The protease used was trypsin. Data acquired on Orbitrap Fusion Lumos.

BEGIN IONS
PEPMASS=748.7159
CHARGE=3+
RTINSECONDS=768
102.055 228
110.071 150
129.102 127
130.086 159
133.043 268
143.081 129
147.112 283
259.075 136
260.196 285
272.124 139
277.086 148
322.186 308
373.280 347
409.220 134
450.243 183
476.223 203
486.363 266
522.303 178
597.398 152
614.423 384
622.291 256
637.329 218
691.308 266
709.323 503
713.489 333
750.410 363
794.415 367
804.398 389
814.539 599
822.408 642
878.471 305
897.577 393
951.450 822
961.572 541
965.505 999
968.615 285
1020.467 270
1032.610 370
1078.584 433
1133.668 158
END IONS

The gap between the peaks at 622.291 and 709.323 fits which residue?
Delta = 87.032; match: serine (S) (residue mass 87.032).

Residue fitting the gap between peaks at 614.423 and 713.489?
The gap is 99.066, which matches valine (V), residue mass 99.068.

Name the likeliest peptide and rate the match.
ALHQGDSLEC(cam)TAM(ox)TVQILLK
Estimated probability: 99%
Alternative assignments: -

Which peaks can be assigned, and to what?
y1 147.112 | y2 260.196 | y3 373.280 | y4 486.363 | y5 614.423 | y6 713.489 | y7 814.539 | y8 961.572 | y9 1032.610 | y10 1133.668 | b3 322.186 | b4 450.243 | b6 622.291 | b7 709.323 | b8 822.408 | b9 951.450 | b9++ 476.223 | y1-H2O 129.102 | y1-NH3 130.086 | y5-NH3 597.398 | y8-CH4SO 897.577 | y9-CH4SO 968.615 | b7-H2O 691.308 | b8-H2O 804.398 | a8 794.415 | imm E 102.055 | imm H 110.071 | imm C(cam) 133.043
Another precursor seems to contribute: AAEM(ox)LSQLDLFSR (2+), giving b2 143.081 | b3 272.124 | y3 409.220 | y4 522.303 | y5 637.329 | y6 750.410 | y7 878.471 | y8 965.505 | y9 1078.584